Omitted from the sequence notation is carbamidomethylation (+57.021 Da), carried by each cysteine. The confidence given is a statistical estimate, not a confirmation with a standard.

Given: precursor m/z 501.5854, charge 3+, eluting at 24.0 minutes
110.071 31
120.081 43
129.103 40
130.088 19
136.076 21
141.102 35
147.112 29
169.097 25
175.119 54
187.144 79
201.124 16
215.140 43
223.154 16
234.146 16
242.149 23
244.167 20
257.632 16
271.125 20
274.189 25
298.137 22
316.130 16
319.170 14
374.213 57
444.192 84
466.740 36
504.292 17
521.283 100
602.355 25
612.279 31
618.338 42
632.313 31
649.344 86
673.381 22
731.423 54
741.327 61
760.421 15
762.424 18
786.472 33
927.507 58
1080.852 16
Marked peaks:
175.119,y1
374.213,y3
521.283,y4
649.344,y5
762.424,y6
169.097,b2
316.130,b3
444.192,b4
612.279,b6
741.327,b7
632.313,y5-NH3
141.102,a2
242.149,internal-IQ
298.137,internal-PAE
120.081,imm(F)
Candidate sequences:
1) PAM(ox)QPAEIQFAQR, probability 99%
PTMs: oxidation on M3
Elemental formula: C65H103N19O20S
Mass error: -0.3 ppm
Explained intensity: 49%
Bonds covered: 9 of 12
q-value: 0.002
From protein: Ribosomal RNA processing protein 1 homolog B (RRP1B, Q14684)
Location: 3-15
Species: Homo sapiens
Measured neutral mass: 1501.734 Da
Cleavage: one end was not made by the enzyme
Stretches of unproven order: P1-A2, P5-A6, A11-Q12

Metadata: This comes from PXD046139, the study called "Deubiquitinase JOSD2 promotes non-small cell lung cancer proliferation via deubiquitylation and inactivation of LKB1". Origin (species): Homo sapiens. Sample conditions: material: cell lysate affinity pull-down. Proteins were proteolysed with trypsin. Peptides were fragmented with HCD and the spectra were recorded on Q Exactive Plus.